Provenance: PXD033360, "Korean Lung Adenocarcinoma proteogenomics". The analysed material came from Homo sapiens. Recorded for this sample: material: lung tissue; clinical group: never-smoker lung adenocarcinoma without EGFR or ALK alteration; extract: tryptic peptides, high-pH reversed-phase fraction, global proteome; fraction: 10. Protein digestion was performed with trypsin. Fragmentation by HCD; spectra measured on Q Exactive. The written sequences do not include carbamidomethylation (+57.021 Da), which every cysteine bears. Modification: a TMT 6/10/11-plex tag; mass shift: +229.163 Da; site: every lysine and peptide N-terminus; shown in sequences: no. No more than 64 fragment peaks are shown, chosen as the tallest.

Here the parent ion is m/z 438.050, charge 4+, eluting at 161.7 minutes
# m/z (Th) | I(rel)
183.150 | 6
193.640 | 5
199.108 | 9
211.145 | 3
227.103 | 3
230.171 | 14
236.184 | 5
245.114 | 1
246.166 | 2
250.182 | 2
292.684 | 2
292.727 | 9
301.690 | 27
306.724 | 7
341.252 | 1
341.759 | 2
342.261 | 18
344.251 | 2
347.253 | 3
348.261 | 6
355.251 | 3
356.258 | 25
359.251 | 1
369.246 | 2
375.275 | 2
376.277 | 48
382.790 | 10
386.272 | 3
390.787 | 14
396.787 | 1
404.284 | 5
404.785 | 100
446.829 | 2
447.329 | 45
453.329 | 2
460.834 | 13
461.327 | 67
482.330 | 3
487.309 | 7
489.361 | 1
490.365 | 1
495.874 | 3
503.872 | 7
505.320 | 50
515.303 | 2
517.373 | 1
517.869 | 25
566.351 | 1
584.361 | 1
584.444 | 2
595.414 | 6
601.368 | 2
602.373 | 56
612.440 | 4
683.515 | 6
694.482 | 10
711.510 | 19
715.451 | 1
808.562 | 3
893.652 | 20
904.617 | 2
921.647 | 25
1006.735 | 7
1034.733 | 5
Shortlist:
1) RLLVPILLPEK (99%)
Backbone bonds with an ion: 10 of 10
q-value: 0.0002
Protein match: Mannose-P-dolichol utilization defect 1 protein (MPDU1, O75352)
Species: Homo sapiens
Peak identities: int(PI-28) (183.15); b1^2 (193.64); int(PE-28) (199.11); int(PI) (211.15); int(PE) (227.10); cleaved tag (230.17); b2^2 (250.18); y3-18^2 (292.68); y3^2 (301.69); b3^2 (306.72); b4-18^2 (347.25); b4^2 (356.26); y1-17 (359.25); y1 (376.28); b1 (386.27); b5^2 (404.79); b6^2 (461.33); b2-17 (482.33); y2-18 (487.31); y2 (505.32); b7^2 (517.87); y3-18 (584.36); a3 (584.44); b3-17 (595.41); y3 (602.37); b3 (612.44); a4 (683.52); b4-17 (694.48); b4 (711.51); y4 (715.45); b5 (808.56); a6 (893.65); b6-17 (904.62); b6 (921.65); a7 (1006.74); b7 (1034.73)